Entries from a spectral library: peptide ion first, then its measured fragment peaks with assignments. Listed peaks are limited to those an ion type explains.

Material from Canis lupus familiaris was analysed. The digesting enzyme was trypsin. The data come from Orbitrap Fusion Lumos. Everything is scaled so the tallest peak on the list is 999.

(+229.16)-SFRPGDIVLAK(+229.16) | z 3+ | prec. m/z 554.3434
-----
[112.087,22] (imm(R-NH3))
[120.081,43] (imm(F))
[213.160,25] (int IV)
[230.170,344] (tag ion)
[270.108,143] (int PGD)
[317.203,38] (b1)
[350.700,23] (b4-NH3^2)
[376.276,332] (y1)
[436.728,36] (b6-NH3^2)
[447.313,370] (y2)
[464.271,57] (b2)
[560.398,356] (y3)
[620.372,74] (b3)
[659.466,170] (y4)
[772.551,255] (y5)
[872.446,251] (b6-NH3)
[889.474,999] (b6)
[985.532,117] (b7-NH3)
[1002.552,26] (b7)
[1041.652,80] (y8)
[1073.633,144] (a8)
[1084.605,26] (b8-NH3)
[1101.628,100] (b8)
[1186.717,86] (a9)
[1214.711,95] (b9)
[1285.749,63] (b10)
-----
How sure: 99%

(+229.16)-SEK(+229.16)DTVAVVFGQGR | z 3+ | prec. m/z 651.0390
-----
[120.081,153] (imm(F))
[175.119,382] (y1)
[230.170,999] (tag ion)
[402.257,183] (b3^2)
[417.220,194] (y4)
[564.290,271] (y5)
[663.359,263] (y6)
[762.428,222] (y7)
[817.956,174] (y13^2)
[833.464,330] (y8)
[918.530,774] (b4)
[1019.575,379] (b5)
[1033.584,260] (y10)
[1090.652,301] (a6)
[1118.645,359] (b6)
[1189.684,762] (b7)
[1288.753,456] (b8)
[1387.820,263] (b9)
-----
How sure: 99%

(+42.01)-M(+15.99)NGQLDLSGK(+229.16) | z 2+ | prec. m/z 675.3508
-----
[162.058,71] (a1)
[172.071,143] (int NG)
[190.053,820] (b1)
[230.170,437] (tag ion)
[297.120,167] (b3-CH4SO)
[300.130,447] (int NGQ)
[304.096,185] (b2)
[361.117,439] (b3)
[376.276,281] (y1)
[433.297,788] (y2)
[472.150,124] (b4-NH3)
[489.176,128] (b4)
[520.329,999] (y3)
[633.413,723] (y4)
[748.442,843] (y5)
[861.525,611] (y6)
[989.577,92] (y7)
-----
How sure: 99%